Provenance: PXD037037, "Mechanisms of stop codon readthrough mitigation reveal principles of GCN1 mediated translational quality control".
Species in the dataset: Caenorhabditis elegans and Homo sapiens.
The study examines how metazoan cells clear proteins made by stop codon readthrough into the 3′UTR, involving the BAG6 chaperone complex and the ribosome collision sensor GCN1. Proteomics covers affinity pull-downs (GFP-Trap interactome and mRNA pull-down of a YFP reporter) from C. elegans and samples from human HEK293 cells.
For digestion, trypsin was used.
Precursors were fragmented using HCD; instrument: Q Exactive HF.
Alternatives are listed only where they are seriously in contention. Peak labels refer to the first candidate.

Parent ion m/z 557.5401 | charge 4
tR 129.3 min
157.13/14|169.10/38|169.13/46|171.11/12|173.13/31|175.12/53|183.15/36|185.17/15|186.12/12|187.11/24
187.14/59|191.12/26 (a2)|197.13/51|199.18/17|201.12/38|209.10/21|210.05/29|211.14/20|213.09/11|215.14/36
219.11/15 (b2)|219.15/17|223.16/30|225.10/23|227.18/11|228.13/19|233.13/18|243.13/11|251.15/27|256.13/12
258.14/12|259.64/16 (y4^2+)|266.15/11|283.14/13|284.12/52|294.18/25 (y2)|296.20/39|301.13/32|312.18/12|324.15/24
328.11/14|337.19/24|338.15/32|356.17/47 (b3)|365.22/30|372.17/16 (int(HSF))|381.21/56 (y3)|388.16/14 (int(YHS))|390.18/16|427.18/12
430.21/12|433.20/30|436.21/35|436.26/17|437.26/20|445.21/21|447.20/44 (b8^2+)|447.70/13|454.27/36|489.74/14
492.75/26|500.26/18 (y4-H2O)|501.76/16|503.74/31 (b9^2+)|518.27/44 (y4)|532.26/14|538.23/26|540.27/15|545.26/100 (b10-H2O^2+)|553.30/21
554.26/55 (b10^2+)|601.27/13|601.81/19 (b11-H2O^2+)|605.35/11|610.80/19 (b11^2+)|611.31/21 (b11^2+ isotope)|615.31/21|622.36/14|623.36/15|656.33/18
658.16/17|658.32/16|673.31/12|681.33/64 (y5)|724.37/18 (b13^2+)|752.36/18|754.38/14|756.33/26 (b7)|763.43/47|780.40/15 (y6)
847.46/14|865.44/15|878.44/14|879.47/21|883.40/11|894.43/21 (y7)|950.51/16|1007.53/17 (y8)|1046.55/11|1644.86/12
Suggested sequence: FAHIDGDHLTLLNVYHSFK
Probability correct: 99%
Modifications: none
Formula: C104H151N27O28
Calculated monoisotopic mass: 2226.1222 Da
Precursor error: +4.1 ppm
Protein: Pre-mRNA-splicing factor ATP-dependent RNA helicase ddx-15 (ddx-15, Q20875)
Organism: Caenorhabditis elegans
Observed mass: 2226.131 Da